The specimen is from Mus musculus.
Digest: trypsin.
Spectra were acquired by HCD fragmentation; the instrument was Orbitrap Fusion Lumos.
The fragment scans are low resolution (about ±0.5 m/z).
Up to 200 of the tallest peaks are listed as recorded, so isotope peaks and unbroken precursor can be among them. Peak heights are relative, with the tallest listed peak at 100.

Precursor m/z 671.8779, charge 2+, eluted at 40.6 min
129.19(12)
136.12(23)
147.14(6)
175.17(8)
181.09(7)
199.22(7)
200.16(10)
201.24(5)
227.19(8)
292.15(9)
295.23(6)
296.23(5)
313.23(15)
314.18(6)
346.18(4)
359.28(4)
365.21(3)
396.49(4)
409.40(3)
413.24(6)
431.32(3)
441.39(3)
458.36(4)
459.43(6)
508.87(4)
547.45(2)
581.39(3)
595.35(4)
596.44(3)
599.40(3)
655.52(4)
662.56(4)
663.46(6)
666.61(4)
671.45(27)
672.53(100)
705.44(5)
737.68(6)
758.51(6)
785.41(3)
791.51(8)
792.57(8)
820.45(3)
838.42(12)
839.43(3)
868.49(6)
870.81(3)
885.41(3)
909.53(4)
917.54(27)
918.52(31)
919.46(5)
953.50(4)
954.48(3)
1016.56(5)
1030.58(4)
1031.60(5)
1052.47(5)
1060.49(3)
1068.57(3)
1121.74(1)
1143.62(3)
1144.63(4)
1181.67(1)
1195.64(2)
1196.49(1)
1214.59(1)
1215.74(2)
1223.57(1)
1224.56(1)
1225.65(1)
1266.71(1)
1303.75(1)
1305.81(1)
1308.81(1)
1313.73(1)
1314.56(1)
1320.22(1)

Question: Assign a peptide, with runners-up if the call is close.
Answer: QALLPAQYPVSR
Estimated confidence: 99%
Runners-up: none in contention

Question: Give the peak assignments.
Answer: [(175.17, "y1"), (458.36, "y4"), (820.45, "y7"), (917.54, "y8"), (459.43, "y8^2"), (1030.58, "y9"), (1143.62, "y10"), (1214.59, "y11"), (200.16, "b2"), (313.23, "b3"), (885.41, "b8"), (295.23, "b3-H2O"), (409.40, "b4-NH3"), (705.44, "b7-NH3"), (868.49, "b8-NH3"), (136.12, "Y immonium")]

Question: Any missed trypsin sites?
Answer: There are none.

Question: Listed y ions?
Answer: y1, y4, y7, y8, y9, y10 and y11.